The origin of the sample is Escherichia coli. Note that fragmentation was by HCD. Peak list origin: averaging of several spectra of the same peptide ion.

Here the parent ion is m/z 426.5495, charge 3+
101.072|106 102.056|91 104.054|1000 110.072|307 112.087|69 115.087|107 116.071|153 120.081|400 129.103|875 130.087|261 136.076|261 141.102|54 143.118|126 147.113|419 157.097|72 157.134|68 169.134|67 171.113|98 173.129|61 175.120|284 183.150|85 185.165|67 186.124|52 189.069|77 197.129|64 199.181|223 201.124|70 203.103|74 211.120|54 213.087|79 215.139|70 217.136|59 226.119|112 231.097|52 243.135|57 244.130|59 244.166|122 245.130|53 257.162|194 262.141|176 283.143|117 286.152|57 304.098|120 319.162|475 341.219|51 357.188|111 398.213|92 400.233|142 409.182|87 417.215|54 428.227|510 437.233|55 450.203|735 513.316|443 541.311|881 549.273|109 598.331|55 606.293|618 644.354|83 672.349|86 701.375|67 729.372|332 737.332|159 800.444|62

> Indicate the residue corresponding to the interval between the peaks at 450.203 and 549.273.
The two peaks differ by 99.070; this matches valine (V), residue mass 99.068.

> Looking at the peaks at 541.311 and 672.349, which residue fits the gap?
Peak-to-peak difference 131.038; matches methionine (M), residue mass 131.040.

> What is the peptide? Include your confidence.
AREALMGVMGDK - 0.99

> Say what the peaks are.
104.054 (Imm-M), 541.311 (b5), 129.103 (y1-H2O), 450.203 (y4), 606.293 (y6), 428.227 (b4), 319.162 (y3), 513.316 (a5), 147.113 (y1), 729.372 (b7), 130.087 (y1-NH3), 262.141 (y2), 737.332 (y7), 400.233 (a4), 304.098 (MGD internal), 357.188 (b3), 549.273 (y5), 102.056 (Imm-E), 672.349 (b6), 644.354 (a6), 189.069 (MG internal), 157.097 (GV internal), 112.087 (Imm-R-NH3), 701.375 (a7), 244.130 (y2-H2O), 217.136 (LM-CO internal), 286.152 (RE internal), 211.120 (b2-NH3), 245.130 (LM internal)